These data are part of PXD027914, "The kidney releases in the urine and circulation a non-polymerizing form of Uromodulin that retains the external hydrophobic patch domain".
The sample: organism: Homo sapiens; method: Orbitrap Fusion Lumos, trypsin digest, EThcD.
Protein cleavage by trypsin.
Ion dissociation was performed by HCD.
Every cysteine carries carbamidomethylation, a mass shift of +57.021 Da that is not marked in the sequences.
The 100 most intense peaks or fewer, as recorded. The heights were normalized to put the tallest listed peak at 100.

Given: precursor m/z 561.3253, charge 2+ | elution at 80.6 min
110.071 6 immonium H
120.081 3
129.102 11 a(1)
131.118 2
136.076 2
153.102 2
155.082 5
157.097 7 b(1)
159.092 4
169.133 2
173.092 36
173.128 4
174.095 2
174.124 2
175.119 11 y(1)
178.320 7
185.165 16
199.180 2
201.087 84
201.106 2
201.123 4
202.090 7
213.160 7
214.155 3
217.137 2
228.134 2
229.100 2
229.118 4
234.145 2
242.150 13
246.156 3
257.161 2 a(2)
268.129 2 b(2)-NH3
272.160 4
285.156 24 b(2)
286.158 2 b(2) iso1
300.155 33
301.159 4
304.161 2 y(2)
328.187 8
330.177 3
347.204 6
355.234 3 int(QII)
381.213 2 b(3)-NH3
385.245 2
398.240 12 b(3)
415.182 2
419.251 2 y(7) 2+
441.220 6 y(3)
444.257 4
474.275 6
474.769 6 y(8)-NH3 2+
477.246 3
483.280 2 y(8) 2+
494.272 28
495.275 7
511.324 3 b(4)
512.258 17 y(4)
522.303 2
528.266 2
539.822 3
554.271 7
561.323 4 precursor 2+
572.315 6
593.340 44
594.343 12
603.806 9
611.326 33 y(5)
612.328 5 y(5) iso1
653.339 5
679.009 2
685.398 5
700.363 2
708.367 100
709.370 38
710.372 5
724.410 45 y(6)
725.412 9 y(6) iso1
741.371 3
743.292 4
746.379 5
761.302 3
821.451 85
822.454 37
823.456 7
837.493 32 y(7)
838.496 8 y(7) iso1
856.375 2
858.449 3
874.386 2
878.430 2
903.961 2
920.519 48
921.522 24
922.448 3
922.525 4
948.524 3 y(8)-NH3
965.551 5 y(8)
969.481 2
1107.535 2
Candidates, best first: {"[+43.0058]-LQIIVAHER": "favoured, 80%"}
Precursor neutral mass: 1120.636 Da